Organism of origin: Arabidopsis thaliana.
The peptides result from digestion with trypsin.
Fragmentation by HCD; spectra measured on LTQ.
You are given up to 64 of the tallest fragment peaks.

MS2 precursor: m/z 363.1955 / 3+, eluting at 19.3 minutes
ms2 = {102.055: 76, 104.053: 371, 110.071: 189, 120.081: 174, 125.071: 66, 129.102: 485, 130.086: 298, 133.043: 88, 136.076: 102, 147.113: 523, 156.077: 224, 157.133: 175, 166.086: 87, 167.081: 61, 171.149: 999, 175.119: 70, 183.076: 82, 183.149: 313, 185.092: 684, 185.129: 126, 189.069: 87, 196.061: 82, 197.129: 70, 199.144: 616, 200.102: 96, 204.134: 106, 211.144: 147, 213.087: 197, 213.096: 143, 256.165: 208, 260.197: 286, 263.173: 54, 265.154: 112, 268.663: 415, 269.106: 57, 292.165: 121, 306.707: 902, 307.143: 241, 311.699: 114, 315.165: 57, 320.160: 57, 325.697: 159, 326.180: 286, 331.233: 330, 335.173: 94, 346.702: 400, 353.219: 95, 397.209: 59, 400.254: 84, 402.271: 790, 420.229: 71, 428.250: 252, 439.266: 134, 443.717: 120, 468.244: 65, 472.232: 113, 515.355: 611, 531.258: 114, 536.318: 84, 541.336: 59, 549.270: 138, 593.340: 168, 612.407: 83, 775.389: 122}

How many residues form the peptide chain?
Residue count: 10.

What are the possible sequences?
  IAQGFVHMGK 0.99

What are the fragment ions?
imm M (104.053), imm H (110.071), imm F (120.081), y1-H2O (129.102), y1-NH3 (130.086), y1 (147.113), a2 (157.133), b2 (185.129), y2 (204.134), y3 (335.173), y8-NH3^2 (443.717), y4 (472.232), y7 (775.389)

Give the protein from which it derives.
26S proteasome non-ATPase regulatory subunit 2 homolog B (RPN1B, Q6XJG8), residues 746 to 755; it is shared, with other genes numbering 2.

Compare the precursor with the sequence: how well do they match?
Calculated m/z 363.1954 implies an error of +0.2 ppm.

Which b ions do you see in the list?
b2.